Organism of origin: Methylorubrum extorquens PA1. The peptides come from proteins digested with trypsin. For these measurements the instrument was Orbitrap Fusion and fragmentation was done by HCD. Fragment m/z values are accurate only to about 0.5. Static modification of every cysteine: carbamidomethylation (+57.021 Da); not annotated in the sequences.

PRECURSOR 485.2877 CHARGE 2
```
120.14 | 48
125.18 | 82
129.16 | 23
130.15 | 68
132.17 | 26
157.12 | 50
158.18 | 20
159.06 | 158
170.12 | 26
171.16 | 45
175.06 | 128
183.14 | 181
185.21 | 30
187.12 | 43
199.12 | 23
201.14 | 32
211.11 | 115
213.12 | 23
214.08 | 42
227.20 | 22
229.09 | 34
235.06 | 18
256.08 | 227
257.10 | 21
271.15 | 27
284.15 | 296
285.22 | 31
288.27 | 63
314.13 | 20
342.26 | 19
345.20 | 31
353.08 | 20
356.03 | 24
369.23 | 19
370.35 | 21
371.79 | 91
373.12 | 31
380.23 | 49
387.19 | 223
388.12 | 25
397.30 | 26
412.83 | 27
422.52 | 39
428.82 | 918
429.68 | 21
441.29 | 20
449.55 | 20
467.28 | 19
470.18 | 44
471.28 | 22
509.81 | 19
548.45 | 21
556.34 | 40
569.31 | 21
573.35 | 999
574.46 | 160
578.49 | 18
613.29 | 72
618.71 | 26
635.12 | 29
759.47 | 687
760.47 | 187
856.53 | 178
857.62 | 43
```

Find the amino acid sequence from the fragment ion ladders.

The 2+ precursor at m/z 485.2877 corresponds to a neutral mass of 968.561 Da.

y ladder as read from the C-terminus, with water plus a proton (19.018) as the base:
y1 175.06: +156.04 = R
y2 288.27: +113.21 = L/I
y3 387.19: +98.92 = V
y4 573.35: +186.16 = W
y5 759.47: +186.12 = W
y6 856.53: +97.06 = P
Difference between MH+ and the last y ion: 113.04 = L/I

b ions read from the N-terminal end; the starting point is a proton (1.007):
b2 211.11: +210.10 = a gap consistent with L/I + P
b3 397.30: +186.19 = W

The matching peptide is LPWWVLR; 968.560 Da is its calculated mass. The masses do not tell L from I, so that choice is not read from the ladders.

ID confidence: confident, 99%
Assignments:
- y1-H2O, 157.12
- immonium W, 159.06
- y1, 175.06
- a2, 183.14
- b2, 211.11
- y2-NH3, 271.15
- y2, 288.27
- y3, 387.19
- y3 13C, 388.12
- b3, 397.30
- y6²⁺, 428.82
- y4-NH3, 556.34
- y4, 573.35
- y4 13C, 574.46
- y5, 759.47
- y5 13C, 760.47
- y6, 856.53
- y6 13C, 857.62